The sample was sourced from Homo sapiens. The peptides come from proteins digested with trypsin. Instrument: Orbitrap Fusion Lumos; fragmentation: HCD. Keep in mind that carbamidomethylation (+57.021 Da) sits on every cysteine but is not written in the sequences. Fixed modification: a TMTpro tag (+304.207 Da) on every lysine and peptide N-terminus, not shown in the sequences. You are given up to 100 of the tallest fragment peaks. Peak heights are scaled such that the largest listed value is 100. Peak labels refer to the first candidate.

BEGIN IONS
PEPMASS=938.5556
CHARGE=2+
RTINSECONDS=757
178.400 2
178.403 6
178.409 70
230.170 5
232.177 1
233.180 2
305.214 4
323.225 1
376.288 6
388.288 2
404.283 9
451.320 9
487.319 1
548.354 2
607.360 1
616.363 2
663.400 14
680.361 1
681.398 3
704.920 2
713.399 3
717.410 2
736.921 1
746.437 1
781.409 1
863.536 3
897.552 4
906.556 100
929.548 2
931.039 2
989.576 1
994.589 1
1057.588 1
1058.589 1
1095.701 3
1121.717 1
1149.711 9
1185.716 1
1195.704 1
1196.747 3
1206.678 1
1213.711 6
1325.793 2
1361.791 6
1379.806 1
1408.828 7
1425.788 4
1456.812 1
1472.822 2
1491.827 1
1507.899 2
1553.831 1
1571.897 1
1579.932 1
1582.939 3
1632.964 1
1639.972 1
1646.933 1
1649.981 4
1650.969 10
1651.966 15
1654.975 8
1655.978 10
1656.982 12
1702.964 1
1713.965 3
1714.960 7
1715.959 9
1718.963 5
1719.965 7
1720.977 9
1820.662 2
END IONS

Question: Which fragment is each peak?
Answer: 906.556 precursor-CH4SO++; 663.400 y3; 451.320 y1; 1149.711 b5-CH4SO; 404.283 b1; 1408.828 y7-CH4SO; 1361.791 b7-CH4SO; 376.288 a1; 1213.711 b5; 1425.788 b7; 305.214 cleaved tag; 713.399 b7++; 1095.701 y4; 1196.747 y5; 1472.822 y7; 929.548 precursor-H2O++; 1325.793 y6; 717.410 b4-CH4SO; 616.363 b3-CH4SO; 548.354 y4++; 704.920 y7-CH4SO++; 607.360 b5++; 487.319 b2-CH4SO; 736.921 y7++; 1185.716 a5; 680.361 b3; 1195.704 b5-H2O; 781.409 b4

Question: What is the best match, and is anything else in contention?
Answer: VM[Oxidation]ETKPDK
Estimated probability: 99%
Not ruled out: n/a

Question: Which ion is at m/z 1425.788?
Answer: The peak at m/z 1425.788 comes from b7, that is, the first 7 residues (VMETKPD), charge 1+.